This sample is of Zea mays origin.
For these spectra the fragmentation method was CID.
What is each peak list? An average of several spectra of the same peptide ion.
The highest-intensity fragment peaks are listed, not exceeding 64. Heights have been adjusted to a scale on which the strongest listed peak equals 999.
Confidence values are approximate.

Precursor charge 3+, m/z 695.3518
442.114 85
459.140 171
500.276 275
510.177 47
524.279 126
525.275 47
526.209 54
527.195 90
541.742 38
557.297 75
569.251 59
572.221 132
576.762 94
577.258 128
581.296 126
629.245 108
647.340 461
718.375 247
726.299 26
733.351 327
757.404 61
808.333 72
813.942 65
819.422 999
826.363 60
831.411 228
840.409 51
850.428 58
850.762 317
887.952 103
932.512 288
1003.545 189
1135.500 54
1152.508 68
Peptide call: DNNDLGPVQQAITAFPEVR
Probability: 99%
Chemical formula: C90H142N26O31
Intensity explained: 63%
Assignments: [(442.11, "b4-NH3"), (459.14, "b4"), (500.28, "y4"), (524.28, "internal-PVQQA"), (525.28, "internal-PVQQA isotope"), (557.30, "y10-H2O++"), (572.22, "b5"), (629.25, "b6"), (647.34, "y5"), (718.38, "y6"), (726.30, "b7"), (808.33, "b8-NH3"), (819.42, "y7"), (932.51, "y8"), (1003.55, "y9"), (1152.51, "b11")]